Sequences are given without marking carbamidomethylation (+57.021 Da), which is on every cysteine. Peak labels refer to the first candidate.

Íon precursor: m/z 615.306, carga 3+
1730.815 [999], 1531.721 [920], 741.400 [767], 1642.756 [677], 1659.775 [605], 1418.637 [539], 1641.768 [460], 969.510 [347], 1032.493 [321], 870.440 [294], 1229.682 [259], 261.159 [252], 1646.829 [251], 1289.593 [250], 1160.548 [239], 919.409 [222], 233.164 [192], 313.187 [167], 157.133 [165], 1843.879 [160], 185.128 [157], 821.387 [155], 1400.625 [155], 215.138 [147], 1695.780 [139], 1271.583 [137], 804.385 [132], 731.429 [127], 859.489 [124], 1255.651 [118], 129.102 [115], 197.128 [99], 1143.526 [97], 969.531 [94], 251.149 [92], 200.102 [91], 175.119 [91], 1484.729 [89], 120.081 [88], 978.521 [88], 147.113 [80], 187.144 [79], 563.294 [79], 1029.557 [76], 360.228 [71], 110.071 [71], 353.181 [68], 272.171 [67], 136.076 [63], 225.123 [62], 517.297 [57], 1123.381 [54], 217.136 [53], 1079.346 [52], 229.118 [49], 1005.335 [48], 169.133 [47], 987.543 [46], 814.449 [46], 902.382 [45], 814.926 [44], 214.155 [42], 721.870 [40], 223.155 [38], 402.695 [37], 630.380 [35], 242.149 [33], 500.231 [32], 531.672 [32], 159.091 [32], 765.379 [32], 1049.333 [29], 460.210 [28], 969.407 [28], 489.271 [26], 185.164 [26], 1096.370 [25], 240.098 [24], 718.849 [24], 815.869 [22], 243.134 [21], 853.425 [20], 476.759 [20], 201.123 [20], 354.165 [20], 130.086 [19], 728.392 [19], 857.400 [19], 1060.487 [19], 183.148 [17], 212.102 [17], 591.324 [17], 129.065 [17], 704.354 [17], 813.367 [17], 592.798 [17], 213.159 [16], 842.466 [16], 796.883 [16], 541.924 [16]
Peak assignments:
1730.82	y14+
1531.72	y12+
1642.76	y13-NH3+
1659.78	y13+
1418.64	y11+
1641.77	y13-H2O+
1032.49	y8+
1289.59	y10+
1160.55	y9+
919.41	y7+
313.19	b3+
157.13	a2+
185.13	b2+
821.39	y13-H2O++
1400.63	y11-H2O+
215.14	int. LE-CO
1271.58	y10-H2O+
804.39	y6+
1143.53	y9-NH3+
200.10	int. AQ
175.12	y1+
225.12	int. LE-H2O
229.12	int. LD
902.38	y7-NH3+
214.16	int. QL-CO
402.70	y6++
242.15	int. QL
500.23	int. QLEE
460.21	y7++
243.13	int. LE
201.12	int. LD-CO
857.40	y14-NH3++
Interpretation: IAQLEEQLDNET[Formyl]KER
Confidence: 0.85
Mods: formylation on T12
Molecular formula: C76H126N22O31
Explained intensity: 56%
Backbone bonds with an ion: 10 of 14
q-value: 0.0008
Protein's organism: Mus musculus
Order not fixed by the main ion series: N10-E14

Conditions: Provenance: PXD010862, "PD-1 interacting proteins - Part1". The biological source of the sample is Mus musculus. Experimental condition: material: CD4+ effector T cells; extract: Strep-Tactin affinity purification of PD-1 complexes. Digest: trypsin. Analysis was carried out on Orbitrap Fusion Lumos. The software merged each recognised isotope cluster into one peak at charge 1.